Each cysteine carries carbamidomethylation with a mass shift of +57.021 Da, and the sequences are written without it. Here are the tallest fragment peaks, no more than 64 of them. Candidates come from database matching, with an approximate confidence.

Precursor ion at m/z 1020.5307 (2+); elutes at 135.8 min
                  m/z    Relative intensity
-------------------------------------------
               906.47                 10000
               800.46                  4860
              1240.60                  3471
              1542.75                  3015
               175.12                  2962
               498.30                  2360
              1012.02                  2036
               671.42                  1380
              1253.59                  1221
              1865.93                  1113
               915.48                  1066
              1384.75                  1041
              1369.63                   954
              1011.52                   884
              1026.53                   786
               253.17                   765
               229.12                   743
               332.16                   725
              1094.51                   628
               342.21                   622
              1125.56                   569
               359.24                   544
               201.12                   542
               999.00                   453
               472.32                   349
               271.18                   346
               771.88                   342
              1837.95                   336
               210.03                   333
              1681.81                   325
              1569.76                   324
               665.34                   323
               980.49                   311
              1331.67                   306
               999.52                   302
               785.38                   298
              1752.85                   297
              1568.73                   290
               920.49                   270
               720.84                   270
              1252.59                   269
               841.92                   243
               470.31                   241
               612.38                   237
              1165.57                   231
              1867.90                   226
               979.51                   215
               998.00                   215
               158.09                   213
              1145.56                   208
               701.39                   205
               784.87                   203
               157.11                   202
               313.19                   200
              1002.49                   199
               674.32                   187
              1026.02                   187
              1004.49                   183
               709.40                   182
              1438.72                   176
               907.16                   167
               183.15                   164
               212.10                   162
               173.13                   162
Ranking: none found
Neutral mass: 2039.047 Da

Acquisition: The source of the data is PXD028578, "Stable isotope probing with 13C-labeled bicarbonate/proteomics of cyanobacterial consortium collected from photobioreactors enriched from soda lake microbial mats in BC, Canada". Sample origin: Phormidium sp. OSCR. Conditions of this sample: material: cell pellet; treatment: 13C-bicarbonate (2% 13C); setting: stirred photobioreactor, 16:8 h light:dark. Proteins were cut into peptides with trypsin. How were the spectra acquired? On Q Exactive, using HCD.